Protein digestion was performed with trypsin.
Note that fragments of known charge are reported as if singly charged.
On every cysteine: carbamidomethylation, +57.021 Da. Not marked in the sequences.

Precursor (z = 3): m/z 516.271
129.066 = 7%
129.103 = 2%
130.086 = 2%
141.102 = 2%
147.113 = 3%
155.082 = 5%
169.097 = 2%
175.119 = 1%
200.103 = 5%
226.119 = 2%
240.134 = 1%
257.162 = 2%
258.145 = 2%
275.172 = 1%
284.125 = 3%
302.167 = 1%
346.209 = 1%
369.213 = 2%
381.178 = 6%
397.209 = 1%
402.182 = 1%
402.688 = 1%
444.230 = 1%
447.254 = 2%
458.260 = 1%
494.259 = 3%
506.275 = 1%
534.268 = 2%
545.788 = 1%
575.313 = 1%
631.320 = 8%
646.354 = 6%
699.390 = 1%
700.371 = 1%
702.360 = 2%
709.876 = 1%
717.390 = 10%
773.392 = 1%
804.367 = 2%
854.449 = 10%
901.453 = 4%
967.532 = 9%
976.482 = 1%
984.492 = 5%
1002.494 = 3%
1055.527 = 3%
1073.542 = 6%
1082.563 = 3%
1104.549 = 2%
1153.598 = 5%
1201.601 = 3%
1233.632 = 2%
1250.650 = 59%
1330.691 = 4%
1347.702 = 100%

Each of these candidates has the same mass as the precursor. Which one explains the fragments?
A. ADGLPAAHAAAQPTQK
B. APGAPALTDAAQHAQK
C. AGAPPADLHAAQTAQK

C.

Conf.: 0.99
Fragment matches:
* 129.066 = b(2)
* 129.103 = y(1)-18
* 130.086 = y(1)-17
* 141.102 = int. AP-28
* 147.113 = y(1)
* 169.097 = int. AP
* 200.103 = b(3)
* 226.119 = int. GAP
* 257.162 = y(2)-18
* 258.145 = y(2)-17
* 275.172 = y(2)
* 284.125 = int. PAD
* 346.209 = y(3)
* 381.178 = int. PPAD
* 397.209 = int. PADL
* 447.254 = y(4)
* 494.259 = int. PPADL
* 534.268 = int. PADLH
* 575.313 = y(5)
* 631.320 = int. PPADLH
* 646.354 = y(6)
* 709.876 = y(14)^2+
* 717.390 = y(7)
* 854.449 = y(8)
* 901.453 = b(10)
* 967.532 = y(9)
* 1082.563 = y(10)
* 1153.598 = y(11)
* 1201.601 = b(13)
* 1233.632 = y(12)-17
* 1250.650 = y(12)
* 1347.702 = y(13)